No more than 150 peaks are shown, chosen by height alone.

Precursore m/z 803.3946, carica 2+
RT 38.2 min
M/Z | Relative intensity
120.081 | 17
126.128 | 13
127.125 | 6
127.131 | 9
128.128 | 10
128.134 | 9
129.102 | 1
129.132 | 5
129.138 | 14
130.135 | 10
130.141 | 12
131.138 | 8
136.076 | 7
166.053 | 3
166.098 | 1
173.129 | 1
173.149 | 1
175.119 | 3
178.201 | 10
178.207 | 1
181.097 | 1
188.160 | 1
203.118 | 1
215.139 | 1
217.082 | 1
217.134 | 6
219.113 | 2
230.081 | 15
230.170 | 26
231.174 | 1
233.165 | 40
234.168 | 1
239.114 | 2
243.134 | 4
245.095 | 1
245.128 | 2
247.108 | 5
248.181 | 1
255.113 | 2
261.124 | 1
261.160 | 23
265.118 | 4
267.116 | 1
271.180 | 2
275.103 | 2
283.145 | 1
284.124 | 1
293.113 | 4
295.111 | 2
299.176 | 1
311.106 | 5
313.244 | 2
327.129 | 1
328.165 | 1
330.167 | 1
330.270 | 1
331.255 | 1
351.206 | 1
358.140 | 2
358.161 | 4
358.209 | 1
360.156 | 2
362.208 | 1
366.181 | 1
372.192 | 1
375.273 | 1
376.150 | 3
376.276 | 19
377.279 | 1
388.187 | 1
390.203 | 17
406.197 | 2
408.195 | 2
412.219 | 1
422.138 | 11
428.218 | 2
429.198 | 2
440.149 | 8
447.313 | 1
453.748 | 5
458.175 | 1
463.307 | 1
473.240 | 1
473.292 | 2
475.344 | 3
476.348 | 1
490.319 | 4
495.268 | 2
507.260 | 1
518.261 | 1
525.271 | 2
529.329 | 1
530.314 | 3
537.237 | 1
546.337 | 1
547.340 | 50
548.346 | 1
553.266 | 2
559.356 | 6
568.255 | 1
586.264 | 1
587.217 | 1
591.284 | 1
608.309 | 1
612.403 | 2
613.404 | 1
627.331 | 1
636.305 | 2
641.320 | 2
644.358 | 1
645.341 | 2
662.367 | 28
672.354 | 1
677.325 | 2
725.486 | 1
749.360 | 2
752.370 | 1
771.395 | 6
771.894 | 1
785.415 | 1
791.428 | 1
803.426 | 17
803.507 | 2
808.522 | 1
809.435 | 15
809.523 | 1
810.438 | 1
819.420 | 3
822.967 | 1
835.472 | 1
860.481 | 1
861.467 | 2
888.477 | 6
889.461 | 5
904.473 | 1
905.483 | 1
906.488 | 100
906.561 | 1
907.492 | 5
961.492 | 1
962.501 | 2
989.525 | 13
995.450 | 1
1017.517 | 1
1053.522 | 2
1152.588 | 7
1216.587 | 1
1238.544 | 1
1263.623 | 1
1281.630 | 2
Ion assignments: 120.081: F immonium, 126.128: tag reporter, 127.125: tag reporter, 127.131: tag reporter, 128.128: tag reporter, 128.134: tag reporter, 129.132: tag reporter, 129.138: tag reporter, 130.135: tag reporter, 130.141: tag reporter, 131.138: tag reporter, 136.076: Y immonium, 215.139: int(IE-CO), 217.134: int(PF-CO), 230.170: cleaved tag, 231.174: cleaved tag M+1, 233.165: a2, 234.168: a2 M+1, 243.134: int(IE), 245.095: int(M[Oxidation]P), 245.128: int(PF), 261.160: b2, 265.118: int(EY-CO), 275.103: int(EY-H2O), 293.113: int(EY), 311.106: int(YM[Oxidation]), 360.156: int(PFD), 362.208: a3, 372.192: b3-H2O, 376.276: y1, 377.279: y1 M+1, 388.187: int(IEY-H2O), 390.203: b3, 406.197: int(IEY), 422.138: int(EYM[Oxidation]-H2O), 440.149: int(EYM[Oxidation]), 453.748: y6^2, 473.292: y2-NH3, 490.319: y2, 518.261: y7-H2O^2, 525.271: a4, 529.329: y3-H2O, 530.314: y3-NH3, 547.340: y3, 548.346: y3 M+1, 553.266: b4, 636.305: b5-CH4SO, 644.358: y4-H2O, 645.341: y4-NH3, 662.367: y4, 771.395: precursor-CH4SO^2, 771.894: precursor-CH4SO^2 M+1, 791.428: y5-H2O, 809.435: y5, 810.438: y5 M+1, 888.477: y6-H2O, 889.461: y6-NH3, 906.488: y6, 907.492: y6 M+1, 989.525: y7-CH4SO, 995.450: b8-CH4SO, 1053.522: y7, 1152.588: y8-CH4SO, 1216.587: y8, 1281.630: y9-CH4SO
Candidate: FIEYM[Oxidation]PFDGNK[TMT6plex] (0.99)
PTMs: oxidation on M5 and a TMT 6/10/11-plex tag on K11; Formula: C72[13C]4H109N14[15N]O21S; Theoretical neutral mass: 1604.7748 Da; Intensity explained: 78%; Protein match: Molybdenum cofactor biosynthesis protein 1 (Mocs1, Q5RKZ7); Order not shown by the fragments: F1-I2

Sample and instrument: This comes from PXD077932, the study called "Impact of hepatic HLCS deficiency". Organism(s): Mus musculus. Proteins were subjected to digestion with trypsin. Data were collected with HCD fragmentation on Orbitrap Fusion Lumos.